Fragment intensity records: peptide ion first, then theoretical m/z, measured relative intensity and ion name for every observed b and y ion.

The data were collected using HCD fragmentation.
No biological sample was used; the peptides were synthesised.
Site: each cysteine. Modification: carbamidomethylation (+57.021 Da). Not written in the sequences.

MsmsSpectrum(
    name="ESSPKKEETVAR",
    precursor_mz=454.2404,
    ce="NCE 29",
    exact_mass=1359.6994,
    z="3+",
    peaks=[(175.119,37,"y1"),(246.156,48,"y2"),(345.224,35,"y3"),(416.730,13,"y7++"),(446.272,65,"y4"),(480.777,43,"y8++"),(529.304,100,"y9++"),(572.820,61,"y10++"),(575.315,37,"y5"),(616.336,43,"y11++"),(704.357,36,"y6"),(832.452,32,"y7")]
)

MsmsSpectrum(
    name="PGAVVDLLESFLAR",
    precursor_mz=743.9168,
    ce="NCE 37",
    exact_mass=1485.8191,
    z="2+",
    peaks=[(155.081,47,"b2"),(175.119,31,"y1"),(226.119,100,"b3"),(325.187,40,"b4"),(424.255,7,"b5"),(539.282,7,"b6"),(593.341,21,"y5"),(722.383,17,"y6"),(835.467,23,"y7"),(948.551,31,"y8"),(1063.578,48,"y9"),(1162.647,44,"y10"),(1261.715,9,"y11"),(1332.752,6,"y12"),(1389.774,10,"y13")]
)

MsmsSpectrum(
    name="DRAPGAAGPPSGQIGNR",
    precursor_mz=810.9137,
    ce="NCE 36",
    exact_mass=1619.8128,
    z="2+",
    peaks=[(175.119,18,"y1"),(272.135,26,"b2"),(289.162,2,"y2"),(343.172,12,"b3"),(346.183,5,"y3"),(348.675,1,"b8++"),(397.201,3,"b9++"),(414.720,1,"y8++"),(459.267,5,"y4"),(463.246,11,"y9++"),(489.244,1,"b11++"),(497.247,2,"b5"),(517.754,1,"b12++"),(568.284,5,"b6"),(581.784,1,"b13++"),(587.326,2,"y5"),(639.321,9,"b7"),(639.831,16,"y14++"),(644.347,4,"y6"),(666.836,1,"b15++"),(675.350,2,"y15++"),(696.342,19,"b8"),(731.379,3,"y7"),(753.400,100,"y16++"),(793.395,7,"b9"),(828.432,10,"y8"),(925.485,22,"y9"),(977.480,3,"b11"),(982.506,28,"y10"),(1034.501,5,"b12"),(1053.544,18,"y11"),(1124.581,6,"y12"),(1162.560,10,"b13"),(1181.602,10,"y13"),(1275.644,3,"b14"),(1278.655,30,"y14"),(1332.666,6,"b15"),(1349.692,20,"y15"),(1446.708,6,"b16")]
)

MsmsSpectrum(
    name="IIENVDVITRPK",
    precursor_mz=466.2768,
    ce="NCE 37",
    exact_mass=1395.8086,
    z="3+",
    peaks=[(147.113,8,"y1"),(227.175,22,"b2"),(244.166,21,"y2"),(307.703,3,"y5++"),(356.218,7,"b3"),(357.237,3,"y6++"),(400.267,13,"y3"),(414.751,2,"y7++"),(464.285,3,"y8++"),(501.314,83,"y4"),(521.306,3,"y9++"),(569.329,4,"b5"),(585.828,3,"y10++"),(614.398,100,"y5"),(642.370,2,"y11++"),(713.467,66,"y6"),(828.494,96,"y7"),(927.562,21,"y8"),(1041.605,16,"y9"),(1170.648,5,"y10")]
)

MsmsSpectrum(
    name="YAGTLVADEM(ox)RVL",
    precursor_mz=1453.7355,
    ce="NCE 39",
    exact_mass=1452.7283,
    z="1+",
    peaks=[(235.108,75,"b2"),(292.129,69,"b3"),(387.271,100,"y3"),(393.177,50,"b4"),(506.261,47,"b5"),(605.329,40,"b6")]
)